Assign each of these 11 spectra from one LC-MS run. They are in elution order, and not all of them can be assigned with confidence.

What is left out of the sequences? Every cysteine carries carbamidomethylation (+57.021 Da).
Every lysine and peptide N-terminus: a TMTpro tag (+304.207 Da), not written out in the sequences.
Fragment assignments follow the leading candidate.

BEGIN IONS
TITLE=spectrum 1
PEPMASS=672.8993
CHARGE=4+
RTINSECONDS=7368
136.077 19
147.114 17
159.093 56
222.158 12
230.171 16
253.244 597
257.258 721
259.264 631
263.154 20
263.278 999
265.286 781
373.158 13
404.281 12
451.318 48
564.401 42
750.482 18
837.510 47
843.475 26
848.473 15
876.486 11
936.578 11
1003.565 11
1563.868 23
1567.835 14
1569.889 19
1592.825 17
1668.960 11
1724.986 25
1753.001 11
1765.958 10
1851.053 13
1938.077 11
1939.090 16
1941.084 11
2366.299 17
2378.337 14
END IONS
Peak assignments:
136.077	Y immonium
159.093	W immonium
404.281	b1
451.318	y1
564.401	y2
750.482	y3
837.510	y4
936.578	y5
1851.053	b11
1938.077	b12
1939.090	b12 iso1
Candidate: VENGKIYQNPVSWLK at M+1 - 0.90

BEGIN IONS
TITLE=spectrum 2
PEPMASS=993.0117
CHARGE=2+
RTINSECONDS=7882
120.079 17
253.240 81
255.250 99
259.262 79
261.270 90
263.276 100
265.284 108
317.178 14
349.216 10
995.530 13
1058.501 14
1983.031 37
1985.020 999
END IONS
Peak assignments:
120.079	F immonium
1058.501	y9
1985.020	precursor
Candidate: SLQFFPASWQGEQR - 0.60; something unlisted - 0.40

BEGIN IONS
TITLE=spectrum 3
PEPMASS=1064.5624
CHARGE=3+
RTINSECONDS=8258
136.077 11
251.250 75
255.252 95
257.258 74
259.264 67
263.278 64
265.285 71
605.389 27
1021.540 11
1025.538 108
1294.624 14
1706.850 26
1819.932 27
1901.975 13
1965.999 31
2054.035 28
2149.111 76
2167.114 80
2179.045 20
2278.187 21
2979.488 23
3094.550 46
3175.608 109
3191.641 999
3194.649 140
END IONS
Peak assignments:
136.077	Y immonium
605.389	y3
1025.538	y6
1706.850	b9
1819.932	b10
2054.035	b12
2149.111	b13-H2O
2167.114	b13
3191.641	precursor
Candidate: KEYCISSDDLFSLPYCPGK - 0.90

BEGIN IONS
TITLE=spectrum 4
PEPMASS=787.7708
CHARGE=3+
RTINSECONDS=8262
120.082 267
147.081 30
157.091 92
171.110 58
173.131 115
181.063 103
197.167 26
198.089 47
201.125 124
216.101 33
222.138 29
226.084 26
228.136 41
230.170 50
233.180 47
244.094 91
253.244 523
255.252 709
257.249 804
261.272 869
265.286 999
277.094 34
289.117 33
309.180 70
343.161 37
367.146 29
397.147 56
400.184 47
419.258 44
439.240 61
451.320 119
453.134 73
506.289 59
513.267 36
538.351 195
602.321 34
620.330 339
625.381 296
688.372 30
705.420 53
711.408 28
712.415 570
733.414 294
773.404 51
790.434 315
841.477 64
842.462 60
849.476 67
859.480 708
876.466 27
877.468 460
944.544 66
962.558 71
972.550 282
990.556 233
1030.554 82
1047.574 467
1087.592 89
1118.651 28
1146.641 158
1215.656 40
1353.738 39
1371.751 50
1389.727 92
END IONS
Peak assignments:
120.082	F immonium
201.125	int. SL
228.136	int. NL
244.094	int. QD
343.161	int. VQD
400.184	int. GVQD
419.258	b1
451.320	y1
506.289	b2
538.351	y2
602.321	b3-H2O
620.330	b3
625.381	y3
705.420	a4
712.415	y4
733.414	b4
773.404	b5-NH3
790.434	b5
841.477	y5-H2O
842.462	y5-NH3
849.476	a6
859.480	y5
877.468	b6
962.558	a7
990.556	b7
1030.554	b8-NH3
1047.574	b8
1087.592	y7
1118.651	a9
1146.641	b9
1215.656	y8
1353.738	y10-H2O
1371.751	y10
1389.727	b11
Candidate: NSNLGSLGVQDLFSSSK - 0.99

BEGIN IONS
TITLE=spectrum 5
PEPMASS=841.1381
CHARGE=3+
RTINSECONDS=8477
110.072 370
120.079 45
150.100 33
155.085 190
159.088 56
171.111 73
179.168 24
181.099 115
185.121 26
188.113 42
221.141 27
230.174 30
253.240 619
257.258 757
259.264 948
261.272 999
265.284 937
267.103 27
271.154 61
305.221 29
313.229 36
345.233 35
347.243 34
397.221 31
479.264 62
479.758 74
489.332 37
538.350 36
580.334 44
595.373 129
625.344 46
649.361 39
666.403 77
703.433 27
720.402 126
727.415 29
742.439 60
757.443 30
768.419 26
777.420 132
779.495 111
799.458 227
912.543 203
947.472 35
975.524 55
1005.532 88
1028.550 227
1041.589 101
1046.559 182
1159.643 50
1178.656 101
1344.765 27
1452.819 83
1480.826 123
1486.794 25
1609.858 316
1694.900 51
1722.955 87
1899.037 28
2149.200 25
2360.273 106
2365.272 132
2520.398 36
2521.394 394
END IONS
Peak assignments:
110.072	H immonium
120.079	F immonium
489.332	b2
538.350	y2
595.373	y3
625.344	y9^2+
649.361	b3
720.402	b4
742.439	y4
777.420	b5
799.458	y5
912.543	y6
975.524	b7
1028.550	b8-H2O
1041.589	y7
1046.559	b8
1159.643	b9
1178.656	y8
1344.765	y10-H2O
1452.819	a12
1480.826	b12
1609.858	b13
1722.955	b14
2521.394	precursor
Candidate: AICAGPTALLAHEIGFGSK - 0.99

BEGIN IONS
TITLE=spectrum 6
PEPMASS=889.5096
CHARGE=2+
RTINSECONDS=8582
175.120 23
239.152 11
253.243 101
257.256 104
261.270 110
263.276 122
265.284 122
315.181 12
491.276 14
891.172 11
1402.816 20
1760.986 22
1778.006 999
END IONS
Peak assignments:
175.120	y1
491.276	b2
1778.006	precursor
Candidate: ADLNLSASPFLLGR - 0.60; something unlisted - 0.40

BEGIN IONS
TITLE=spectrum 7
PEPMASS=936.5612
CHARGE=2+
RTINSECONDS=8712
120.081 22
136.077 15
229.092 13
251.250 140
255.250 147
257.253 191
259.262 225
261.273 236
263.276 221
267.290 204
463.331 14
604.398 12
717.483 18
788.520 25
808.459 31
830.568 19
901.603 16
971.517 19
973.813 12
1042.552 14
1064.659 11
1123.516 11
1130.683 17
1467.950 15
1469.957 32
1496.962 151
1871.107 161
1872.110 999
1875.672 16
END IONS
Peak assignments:
136.077	Y immonium
604.398	b3
717.483	b4
788.520	b9-H2O^2+
808.459	y4
830.568	b5
901.603	b6
971.517	y5
1042.552	y6
1064.659	b7
1496.962	b8
1872.110	precursor
Candidate: SVLLLAYKPME - 0.90

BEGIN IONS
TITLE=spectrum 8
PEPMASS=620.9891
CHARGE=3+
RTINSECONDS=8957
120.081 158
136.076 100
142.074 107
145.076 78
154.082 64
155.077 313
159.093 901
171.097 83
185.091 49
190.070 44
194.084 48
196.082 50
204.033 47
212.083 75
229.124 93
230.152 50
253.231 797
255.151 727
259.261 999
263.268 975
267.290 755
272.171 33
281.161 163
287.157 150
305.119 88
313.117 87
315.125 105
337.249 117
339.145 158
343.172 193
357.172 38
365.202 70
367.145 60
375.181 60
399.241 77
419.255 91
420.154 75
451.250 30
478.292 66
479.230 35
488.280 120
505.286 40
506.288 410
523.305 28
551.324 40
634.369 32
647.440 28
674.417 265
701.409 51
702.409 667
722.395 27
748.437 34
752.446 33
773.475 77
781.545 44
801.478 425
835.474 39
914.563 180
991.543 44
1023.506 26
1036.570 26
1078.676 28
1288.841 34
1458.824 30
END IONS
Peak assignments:
159.093	W immonium
399.241	int. VLW
419.255	b1
420.154	y4
478.292	a2
488.280	b2-H2O
506.288	b2
674.417	a4
702.409	b4
801.478	b5
914.563	b6
Candidate: NSPVVLWLNGGPGCS - 0.80; something unlisted - 0.20

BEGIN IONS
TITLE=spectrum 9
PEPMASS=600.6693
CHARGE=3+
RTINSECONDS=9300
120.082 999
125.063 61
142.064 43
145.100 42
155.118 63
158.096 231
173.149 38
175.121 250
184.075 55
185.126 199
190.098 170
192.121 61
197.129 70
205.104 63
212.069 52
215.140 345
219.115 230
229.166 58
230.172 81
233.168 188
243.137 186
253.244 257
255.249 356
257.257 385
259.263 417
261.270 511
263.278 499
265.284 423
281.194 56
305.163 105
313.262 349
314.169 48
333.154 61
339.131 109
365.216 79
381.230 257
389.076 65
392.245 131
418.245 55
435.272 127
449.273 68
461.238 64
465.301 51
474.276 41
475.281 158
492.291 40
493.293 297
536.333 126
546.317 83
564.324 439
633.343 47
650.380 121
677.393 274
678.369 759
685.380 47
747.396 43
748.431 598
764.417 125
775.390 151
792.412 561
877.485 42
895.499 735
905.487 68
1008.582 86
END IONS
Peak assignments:
120.082	F immonium
175.121	y1
185.126	int. AL
305.163	y2-NH3
314.169	int. ALE
392.245	b1
418.245	y3-NH3
435.272	y3
461.238	int. FALE
465.301	a2
475.281	b2-H2O
493.293	b2
536.333	a3
546.317	b3-H2O
564.324	b3
650.380	a4
677.393	y5
678.369	b4
748.431	y6
764.417	a5
775.390	b5-NH3
792.412	b5
877.485	y7-H2O
895.499	y7
905.487	b6
1008.582	y8
Candidate: STANNLFALELFR - 0.99

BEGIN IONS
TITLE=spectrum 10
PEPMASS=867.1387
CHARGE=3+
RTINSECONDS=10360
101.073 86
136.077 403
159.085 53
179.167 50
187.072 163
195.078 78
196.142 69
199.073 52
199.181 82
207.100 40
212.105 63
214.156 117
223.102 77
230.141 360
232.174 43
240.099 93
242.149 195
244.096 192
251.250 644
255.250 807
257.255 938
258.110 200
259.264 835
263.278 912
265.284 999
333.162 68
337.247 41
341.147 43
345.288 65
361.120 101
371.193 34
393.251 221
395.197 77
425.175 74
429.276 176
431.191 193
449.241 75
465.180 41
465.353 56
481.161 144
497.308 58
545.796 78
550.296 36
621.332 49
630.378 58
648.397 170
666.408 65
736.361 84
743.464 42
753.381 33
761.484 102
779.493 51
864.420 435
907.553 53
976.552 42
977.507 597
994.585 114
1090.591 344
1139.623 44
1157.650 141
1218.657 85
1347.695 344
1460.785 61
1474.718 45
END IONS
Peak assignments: none made
Candidate: unknown

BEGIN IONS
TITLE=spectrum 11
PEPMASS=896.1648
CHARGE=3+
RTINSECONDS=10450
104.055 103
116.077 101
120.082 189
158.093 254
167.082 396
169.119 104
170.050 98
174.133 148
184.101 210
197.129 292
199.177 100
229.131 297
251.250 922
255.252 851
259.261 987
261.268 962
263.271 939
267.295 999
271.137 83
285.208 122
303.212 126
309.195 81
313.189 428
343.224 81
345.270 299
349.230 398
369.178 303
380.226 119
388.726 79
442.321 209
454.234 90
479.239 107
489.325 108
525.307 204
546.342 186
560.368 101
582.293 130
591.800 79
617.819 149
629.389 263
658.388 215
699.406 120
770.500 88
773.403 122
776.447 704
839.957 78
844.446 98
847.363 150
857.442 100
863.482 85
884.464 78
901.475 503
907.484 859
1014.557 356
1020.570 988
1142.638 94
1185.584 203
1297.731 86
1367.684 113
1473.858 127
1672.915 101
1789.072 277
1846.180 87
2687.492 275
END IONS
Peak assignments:
104.055	M immonium
158.093	y1-NH3
629.389	b3-H2O
658.388	y6
773.403	y7
776.447	b4
844.446	y8
901.475	y9
907.484	b5
1014.557	y10
1020.570	b6
1672.915	b12
Candidate: QLTEMLPSILNQLGADSLT[-18.0106]SLR - 0.20; QLTEMLPSILNQLGADSLTS[-18.0106]LR - 0.10; QLTEMLPSILNQLGADS[-18.0106]LTSLR - 0.10; something unlisted - 0.60
Same sequence; the site is what is uncertain.

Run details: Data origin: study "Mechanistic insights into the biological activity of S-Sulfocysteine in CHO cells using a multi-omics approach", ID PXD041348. Origin (species): Cricetulus griseus. Proteins were cut into peptides with trypsin. Instrument | timsTOF Pro.